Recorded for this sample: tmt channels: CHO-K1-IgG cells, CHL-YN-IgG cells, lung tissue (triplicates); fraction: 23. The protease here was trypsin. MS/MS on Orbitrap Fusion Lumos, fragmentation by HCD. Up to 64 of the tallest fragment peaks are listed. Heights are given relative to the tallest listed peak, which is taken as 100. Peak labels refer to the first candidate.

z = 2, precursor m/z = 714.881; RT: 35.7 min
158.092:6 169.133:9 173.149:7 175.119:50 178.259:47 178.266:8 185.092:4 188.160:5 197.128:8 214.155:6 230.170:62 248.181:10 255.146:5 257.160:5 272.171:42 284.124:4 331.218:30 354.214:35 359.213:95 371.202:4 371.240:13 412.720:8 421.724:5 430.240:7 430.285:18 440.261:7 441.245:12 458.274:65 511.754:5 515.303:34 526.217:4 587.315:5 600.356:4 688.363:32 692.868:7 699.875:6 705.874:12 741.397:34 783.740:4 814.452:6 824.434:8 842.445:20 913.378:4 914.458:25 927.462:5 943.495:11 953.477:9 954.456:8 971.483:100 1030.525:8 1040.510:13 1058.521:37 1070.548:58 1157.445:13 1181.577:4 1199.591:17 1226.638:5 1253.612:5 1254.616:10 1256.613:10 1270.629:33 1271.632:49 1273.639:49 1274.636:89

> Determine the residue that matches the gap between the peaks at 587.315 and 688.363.
The observed gap, 101.048, agrees with the residue mass of threonine (T), 101.048.

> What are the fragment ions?
971.483 [b7] | 359.213 [b1] | 230.170 [whole tag] | 1070.548 [y10] | 175.119 [y1] | 1058.521 [b8] | 354.214 [y3-17] | 515.303 [b3] | 741.397 [b5] | 688.363 [y6] | 331.218 [a1] | 914.458 [y8] | 842.445 [b6] | 430.285 [a2] | 1040.510 [b8-18] | 371.240 [y3] | 705.874 [precursor-18^2] | 441.245 [y4-17] | 943.495 [a7] | 953.477 [b7-18] | 169.133 [internal-PV-28] | 824.434 [b6-18] | 197.128 [internal-PV] | 954.456 [y9-17] | 1030.525 [a8] | 440.261 [y4-18] | 158.092 [y1-17] | 814.452 [a6] | 587.315 [y5] | 257.160 [y2-17] | 185.092 [internal-SP] | 284.124 [internal-GPE]

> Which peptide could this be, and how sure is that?
1. [TMT6plex]-EVGPETESPVR, firm, 99%

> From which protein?
peptidylprolyl isomerase (Fkbp11, A0A9J7FAH4), residues 26 to 36.

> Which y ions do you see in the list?
y1, y3, y5, y6, y8 and y10.

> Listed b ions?
b1, b3, b5, b6, b7 and b8.